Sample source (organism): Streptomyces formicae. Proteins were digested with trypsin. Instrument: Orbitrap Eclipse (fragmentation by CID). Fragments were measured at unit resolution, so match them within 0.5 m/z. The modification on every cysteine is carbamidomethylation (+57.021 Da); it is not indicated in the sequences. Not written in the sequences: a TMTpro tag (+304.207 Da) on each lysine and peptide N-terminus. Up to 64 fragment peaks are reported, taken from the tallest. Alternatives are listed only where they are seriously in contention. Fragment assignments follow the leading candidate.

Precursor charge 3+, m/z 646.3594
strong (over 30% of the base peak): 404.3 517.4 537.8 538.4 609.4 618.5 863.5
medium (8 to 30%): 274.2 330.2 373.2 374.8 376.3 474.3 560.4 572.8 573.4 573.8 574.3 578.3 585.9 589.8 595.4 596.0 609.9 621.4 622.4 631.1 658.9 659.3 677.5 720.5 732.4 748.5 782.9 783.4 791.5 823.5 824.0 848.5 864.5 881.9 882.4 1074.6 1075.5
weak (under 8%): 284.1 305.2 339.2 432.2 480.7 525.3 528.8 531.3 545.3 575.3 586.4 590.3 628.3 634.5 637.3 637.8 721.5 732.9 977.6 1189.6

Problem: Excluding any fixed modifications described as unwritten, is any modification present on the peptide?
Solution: No modifications to list.

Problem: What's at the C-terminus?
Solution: R = arginine.

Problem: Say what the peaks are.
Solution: 274.2 (y2 +VR) | 373.2 (y3 +V) | 474.3 (y4 +T) | 621.4 (y5 +F) | 720.5 (y6 +V) | 791.5 (y7 +A) | 848.5 (y8 +G) | 977.6 (y9 +E) | 1074.6 (y10 +P) | 537.8 (y10++) | 1189.6 (y11 +D) | 595.4 (y11++) | 631.1 (y12++ +A) | 578.3 (b3 +TAT) | 677.5 (b4 +V) | 339.2 (b4++) | 748.5 (b5 +A) | 863.5 (b6 +D) | 432.2 (b6++) | 545.3 (b8++ +PE) | 609.4 (b10++ +GA) | 658.9 (b11++ +V) | 732.4 (b12++ +F) | 782.9 (b13++ +T) | 881.9 (b15++ +VV) | 528.8 (y10-H2O++) | 586.4 (y11-H2O++) | 560.4 (b3-H2O) | 823.5 (b14-H2O++) | 622.4 (y5 M+1) | 721.5 (y6 M+1) | 864.5 (b6 M+1) | 1075.5 (y10 M+1)

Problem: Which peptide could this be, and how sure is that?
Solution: TATVADPEGAVFTVVR
Confidence in the match: confident, 99%
Alternative assignments: none in contention

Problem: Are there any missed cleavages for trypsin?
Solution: Count: 0.